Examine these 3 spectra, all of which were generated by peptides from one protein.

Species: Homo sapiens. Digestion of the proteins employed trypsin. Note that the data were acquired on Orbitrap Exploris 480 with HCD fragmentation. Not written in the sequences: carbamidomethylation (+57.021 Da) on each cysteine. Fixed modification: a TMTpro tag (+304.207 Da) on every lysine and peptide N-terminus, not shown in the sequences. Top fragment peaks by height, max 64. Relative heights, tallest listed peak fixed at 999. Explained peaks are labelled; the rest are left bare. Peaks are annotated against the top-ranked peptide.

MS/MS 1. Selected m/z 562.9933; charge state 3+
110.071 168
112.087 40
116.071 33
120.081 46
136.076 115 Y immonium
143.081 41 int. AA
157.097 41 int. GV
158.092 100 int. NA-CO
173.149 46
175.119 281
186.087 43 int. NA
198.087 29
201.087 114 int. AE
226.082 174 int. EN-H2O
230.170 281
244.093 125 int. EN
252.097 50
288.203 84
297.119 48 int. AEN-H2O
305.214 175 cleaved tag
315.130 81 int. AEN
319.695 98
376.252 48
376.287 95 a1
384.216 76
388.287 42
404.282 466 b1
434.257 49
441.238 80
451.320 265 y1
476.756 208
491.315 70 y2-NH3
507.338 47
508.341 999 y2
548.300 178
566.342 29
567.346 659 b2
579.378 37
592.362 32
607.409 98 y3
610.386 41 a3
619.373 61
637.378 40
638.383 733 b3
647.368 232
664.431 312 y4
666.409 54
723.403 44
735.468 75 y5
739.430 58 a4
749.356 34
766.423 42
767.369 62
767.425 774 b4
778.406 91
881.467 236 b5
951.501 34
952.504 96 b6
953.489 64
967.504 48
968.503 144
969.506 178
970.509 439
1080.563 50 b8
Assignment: VYAENAAGVGK
Est. probability: 99%

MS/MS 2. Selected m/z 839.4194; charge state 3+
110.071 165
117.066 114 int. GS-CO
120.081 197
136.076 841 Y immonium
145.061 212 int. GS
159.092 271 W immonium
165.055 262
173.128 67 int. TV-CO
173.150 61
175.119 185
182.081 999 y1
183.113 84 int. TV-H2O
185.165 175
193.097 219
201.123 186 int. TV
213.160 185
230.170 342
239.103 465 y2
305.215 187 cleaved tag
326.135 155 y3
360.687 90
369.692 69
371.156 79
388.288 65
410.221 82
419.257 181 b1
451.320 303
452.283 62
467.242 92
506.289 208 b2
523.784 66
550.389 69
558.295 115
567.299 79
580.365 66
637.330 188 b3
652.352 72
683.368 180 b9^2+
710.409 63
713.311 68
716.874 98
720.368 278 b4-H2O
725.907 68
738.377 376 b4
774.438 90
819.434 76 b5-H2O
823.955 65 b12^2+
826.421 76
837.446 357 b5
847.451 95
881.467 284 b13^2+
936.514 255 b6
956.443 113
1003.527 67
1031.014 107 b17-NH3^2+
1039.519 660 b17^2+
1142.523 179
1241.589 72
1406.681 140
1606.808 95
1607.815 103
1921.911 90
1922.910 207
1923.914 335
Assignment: NSMTVVWSRPIADGGSDISGY
Est. probability: 99%

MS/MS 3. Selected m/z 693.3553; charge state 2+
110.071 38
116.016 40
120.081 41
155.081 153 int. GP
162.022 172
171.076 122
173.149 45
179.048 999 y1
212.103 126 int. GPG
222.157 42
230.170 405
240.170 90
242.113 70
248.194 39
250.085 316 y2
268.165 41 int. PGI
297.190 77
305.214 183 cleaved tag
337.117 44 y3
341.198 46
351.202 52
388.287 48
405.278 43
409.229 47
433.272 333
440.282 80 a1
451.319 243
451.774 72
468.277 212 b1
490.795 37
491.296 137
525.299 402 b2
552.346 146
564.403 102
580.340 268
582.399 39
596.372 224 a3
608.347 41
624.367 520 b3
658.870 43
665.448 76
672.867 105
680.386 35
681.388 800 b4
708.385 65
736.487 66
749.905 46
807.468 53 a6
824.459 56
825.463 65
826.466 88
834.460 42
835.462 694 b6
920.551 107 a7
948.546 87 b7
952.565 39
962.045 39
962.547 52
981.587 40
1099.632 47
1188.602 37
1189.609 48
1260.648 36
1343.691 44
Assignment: YGVGPGITSAC
Est. probability: 99%

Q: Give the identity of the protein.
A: Titin (TTN, Q8WZ42).